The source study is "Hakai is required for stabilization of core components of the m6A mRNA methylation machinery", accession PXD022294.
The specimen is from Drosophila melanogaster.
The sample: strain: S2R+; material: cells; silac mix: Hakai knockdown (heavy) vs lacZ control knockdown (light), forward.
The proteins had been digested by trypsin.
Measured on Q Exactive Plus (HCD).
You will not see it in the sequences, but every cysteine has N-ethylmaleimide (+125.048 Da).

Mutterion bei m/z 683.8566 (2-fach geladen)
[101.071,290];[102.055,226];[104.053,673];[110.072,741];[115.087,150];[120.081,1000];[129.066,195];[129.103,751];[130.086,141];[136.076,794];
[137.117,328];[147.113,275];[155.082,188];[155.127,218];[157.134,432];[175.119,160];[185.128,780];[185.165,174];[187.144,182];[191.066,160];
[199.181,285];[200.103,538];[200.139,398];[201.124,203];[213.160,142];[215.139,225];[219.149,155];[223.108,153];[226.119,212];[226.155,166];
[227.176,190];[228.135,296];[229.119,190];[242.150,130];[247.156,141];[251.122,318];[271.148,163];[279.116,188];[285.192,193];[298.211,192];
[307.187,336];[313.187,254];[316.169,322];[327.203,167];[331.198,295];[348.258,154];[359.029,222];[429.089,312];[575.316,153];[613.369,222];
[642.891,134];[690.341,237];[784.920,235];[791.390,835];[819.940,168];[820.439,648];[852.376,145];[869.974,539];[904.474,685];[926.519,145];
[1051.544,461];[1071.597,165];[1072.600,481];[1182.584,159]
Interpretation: LAMFLTDSNNIK (almost certain, 99%)
PTMs: none
Elemental formula: C60H99N15O19S
Matched intensity: 35%
Bond coverage: 7 of 11
Measured neutral mass: 1365.699 Da
Stretches of unproven order: L1-A2, S8-I11
What each peak is: immonium F at 120.081, y7 at 791.390, b2 at 185.128, y1-H2O at 129.103, y8 at 904.474, immonium M at 104.053, y9 at 1051.544, a2 at 157.134, b3 at 316.169, y1 at 147.113, y6 at 690.341, y10 at 1182.584, y5 at 575.316, y1-NH3 at 130.086